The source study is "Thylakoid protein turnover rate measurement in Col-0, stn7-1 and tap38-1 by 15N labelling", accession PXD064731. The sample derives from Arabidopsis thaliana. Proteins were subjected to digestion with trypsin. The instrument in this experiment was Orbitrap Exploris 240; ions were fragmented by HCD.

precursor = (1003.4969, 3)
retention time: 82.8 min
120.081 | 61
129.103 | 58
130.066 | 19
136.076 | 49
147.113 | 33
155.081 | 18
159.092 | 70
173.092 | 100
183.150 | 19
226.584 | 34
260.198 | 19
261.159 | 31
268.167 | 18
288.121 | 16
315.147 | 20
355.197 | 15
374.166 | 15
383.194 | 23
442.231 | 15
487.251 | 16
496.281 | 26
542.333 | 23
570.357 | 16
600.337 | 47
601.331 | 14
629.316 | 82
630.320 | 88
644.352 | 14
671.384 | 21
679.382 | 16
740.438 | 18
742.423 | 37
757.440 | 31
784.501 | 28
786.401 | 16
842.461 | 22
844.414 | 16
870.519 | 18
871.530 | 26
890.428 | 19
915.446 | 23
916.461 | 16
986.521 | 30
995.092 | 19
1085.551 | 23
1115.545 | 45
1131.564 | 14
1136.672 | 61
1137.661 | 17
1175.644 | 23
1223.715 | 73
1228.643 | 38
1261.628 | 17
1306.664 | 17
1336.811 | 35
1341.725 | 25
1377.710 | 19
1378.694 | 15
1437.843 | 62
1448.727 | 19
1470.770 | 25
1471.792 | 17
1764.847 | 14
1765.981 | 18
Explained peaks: y1 +K (147.113); y2 +L (260.198); y6 (542.333); y7 +H (679.382); y8 +Y (842.461); y11 +YAV (1175.644); y12 +M (1306.664); y13 +A (1377.710); y14 +A (1448.727); y17 +ANM (1764.847); y24²⁺ (1261.628); b2 +AT (173.092); b4 +SN (374.166); b5 +I (487.251); b11 (1131.564); y1-H2O (129.103); b2-H2O (155.081); Imm-Y (136.076)
Top hit: ATSNIC[Carbamidomethyl]TAQALLANMAAMYAVYHGPAGLK [0.99]
Modifications: carbamidomethylation on C6
Share of listed intensity explained: 26%
Bond coverage: 14 of 28
Precursor neutral mass: 3007.469 Da
Residues the ladder does not order: A1-T2, S3-N4, C6-L11, A13-M15, Y19-V21, G24-G27